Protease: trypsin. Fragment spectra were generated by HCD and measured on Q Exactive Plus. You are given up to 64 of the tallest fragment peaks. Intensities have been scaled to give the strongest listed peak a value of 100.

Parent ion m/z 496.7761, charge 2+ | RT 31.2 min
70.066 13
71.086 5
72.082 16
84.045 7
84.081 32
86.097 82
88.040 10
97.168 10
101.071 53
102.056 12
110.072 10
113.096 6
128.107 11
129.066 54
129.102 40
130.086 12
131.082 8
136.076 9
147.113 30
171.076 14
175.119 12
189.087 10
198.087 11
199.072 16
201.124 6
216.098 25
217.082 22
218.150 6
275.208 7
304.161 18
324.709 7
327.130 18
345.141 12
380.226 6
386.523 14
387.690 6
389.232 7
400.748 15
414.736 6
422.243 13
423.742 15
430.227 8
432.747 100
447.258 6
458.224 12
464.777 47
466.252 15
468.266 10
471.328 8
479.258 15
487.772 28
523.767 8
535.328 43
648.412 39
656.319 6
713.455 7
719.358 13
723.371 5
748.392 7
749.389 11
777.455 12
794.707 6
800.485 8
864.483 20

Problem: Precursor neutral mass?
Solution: First m/z − 1.00728, then × 2: 991.538 Da.

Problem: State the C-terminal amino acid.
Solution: Lysine (K).

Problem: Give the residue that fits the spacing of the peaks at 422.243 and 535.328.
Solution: The step is 113.085; leucine or isoleucine (L/I) has residue mass 113.084 and matches it.

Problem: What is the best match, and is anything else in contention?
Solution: GASEIIM(ox)KK, 0.99

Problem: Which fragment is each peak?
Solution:
84.045 imm. E-H2O
84.081 imm. K-NH3
86.097 imm. L/I
101.071 a2
102.056 imm. E
129.066 b2
129.102 y1-H2O
130.086 y1-NH3
147.113 y1
189.087 internal SE-CO
198.087 b3-H2O
199.072 internal SE-H2O
216.098 b3
217.082 internal SE
275.208 y2
324.709 y5^2+
327.130 b4-H2O
345.141 b4
380.226 y6-H2O^2+
389.232 y6^2+
400.748 y7-CH4SO^2+
422.243 y3
423.742 y7-H2O^2+
430.227 a5
432.747 y7^2+
458.224 b5
464.777 precursor-CH4SO^2+
468.266 y8^2+
471.328 y4-CH4SO
487.772 precursor-H2O^2+
535.328 y4
648.412 y5
713.455 y6-CH4SO
777.455 y6
800.485 y7-CH4SO
864.483 y7

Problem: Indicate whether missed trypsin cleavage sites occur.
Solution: 1; cleavage was missed after K8.

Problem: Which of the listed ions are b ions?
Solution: b2, b3, b4 and b5.